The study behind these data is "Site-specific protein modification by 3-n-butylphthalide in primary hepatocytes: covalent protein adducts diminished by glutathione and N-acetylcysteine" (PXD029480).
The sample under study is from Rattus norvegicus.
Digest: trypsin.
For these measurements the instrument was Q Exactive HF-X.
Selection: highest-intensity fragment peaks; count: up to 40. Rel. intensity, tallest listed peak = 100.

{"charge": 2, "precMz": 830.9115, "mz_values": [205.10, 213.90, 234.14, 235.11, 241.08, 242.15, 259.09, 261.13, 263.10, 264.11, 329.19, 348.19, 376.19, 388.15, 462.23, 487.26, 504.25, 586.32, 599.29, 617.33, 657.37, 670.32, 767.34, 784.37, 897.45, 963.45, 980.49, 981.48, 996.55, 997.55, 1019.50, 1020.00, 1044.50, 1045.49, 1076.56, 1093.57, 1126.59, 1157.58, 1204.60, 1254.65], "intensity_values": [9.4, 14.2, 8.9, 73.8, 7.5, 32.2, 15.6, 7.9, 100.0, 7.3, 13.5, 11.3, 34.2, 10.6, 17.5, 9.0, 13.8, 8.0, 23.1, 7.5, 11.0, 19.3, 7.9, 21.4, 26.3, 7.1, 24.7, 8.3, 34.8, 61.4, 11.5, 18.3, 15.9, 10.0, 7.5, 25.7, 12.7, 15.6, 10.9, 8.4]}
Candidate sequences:
#1 DFLQLM(ox)LNAHNNSK: 0.99
Modified residues: oxidation on M6
Monoisotopic mass: 1659.8039 Da
Matched intensity: 61%
Bonds covered: 10 of 13
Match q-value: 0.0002
Source protein: Cytochrome P450 3A2 (Cyp3a2, P05183)
Residues: 270-283
Observed mass: 1659.808 Da
Peptide ends: one end was not made by the enzyme
Residues the ladder does not order: D1-F2, N12-K14
Assigned peaks:
- y(3) +NSK, 348.19
- y(4) +N, 462.23
- y(5) +H, 599.29
- y(6) +A, 670.32
- y(7) +N, 784.37
- y(8) +L, 897.45
- y(9) +M(ox), 1044.50
- y(10) +L, 1157.58
- b(2) +DF, 263.10
- b(3) +L, 376.19
- b(4) +Q, 504.25
- b(5) +L, 617.33
- y(7)-NH3, 767.34
- y(9)-CH4SO, 980.49
- y(10)-CH4SO, 1093.57
- b(9)-NH3, 1045.49
- a(2), 235.11
- LQ internal, 242.15